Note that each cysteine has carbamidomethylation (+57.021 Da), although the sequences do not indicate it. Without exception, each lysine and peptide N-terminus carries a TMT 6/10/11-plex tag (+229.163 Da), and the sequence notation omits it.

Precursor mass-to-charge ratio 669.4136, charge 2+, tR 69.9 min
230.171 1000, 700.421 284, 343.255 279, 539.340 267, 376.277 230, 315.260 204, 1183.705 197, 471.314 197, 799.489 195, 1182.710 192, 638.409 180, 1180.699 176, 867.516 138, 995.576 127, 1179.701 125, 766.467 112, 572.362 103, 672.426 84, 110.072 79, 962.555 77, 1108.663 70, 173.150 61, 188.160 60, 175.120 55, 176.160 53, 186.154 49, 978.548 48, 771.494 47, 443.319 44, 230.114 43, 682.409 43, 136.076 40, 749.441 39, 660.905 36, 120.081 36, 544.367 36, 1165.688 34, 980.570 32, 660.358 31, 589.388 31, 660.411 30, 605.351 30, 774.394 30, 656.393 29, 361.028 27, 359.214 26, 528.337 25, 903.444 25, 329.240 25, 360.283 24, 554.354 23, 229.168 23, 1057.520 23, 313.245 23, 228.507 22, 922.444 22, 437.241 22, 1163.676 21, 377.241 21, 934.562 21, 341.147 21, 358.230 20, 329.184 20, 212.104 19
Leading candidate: LQTQVYK (0.99)
Modifications: only the fixed ones; Monoisotopic mass: 1336.8120 Da; Error: +0.5 ppm; Bond coverage: 6 of 6; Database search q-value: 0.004; Precursor neutral mass: 1336.813 Da; Order not fixed by the main ion series: none
Annotation: Imm-Y at 136.08, int QT-H2O at 212.10, int QT at 230.11, whole tag at 230.17, a1 at 315.26, int TQV at 329.18, b1 at 343.26, y1 at 376.28, a2 at 443.32, b2 at 471.31, y2 at 539.34, a3 at 544.37, b3-H2O at 554.35, b3 at 572.36, y3 at 638.41, precursor-H2O 2+ at 660.41, precursor-NH3 2+ at 660.91, a4 at 672.43, b4-H2O at 682.41, b4 at 700.42, y4-NH3 at 749.44, y4 at 766.47, a5 at 771.49, b5 at 799.49, y5 at 867.52, a6 at 934.56, b6 at 962.56, y6-NH3 at 978.55, y6 at 995.58

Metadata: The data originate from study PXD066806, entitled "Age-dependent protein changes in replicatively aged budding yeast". organism=Saccharomyces cerevisiae. Digestion was done with trypsin. The instrument in this experiment was Q Exactive.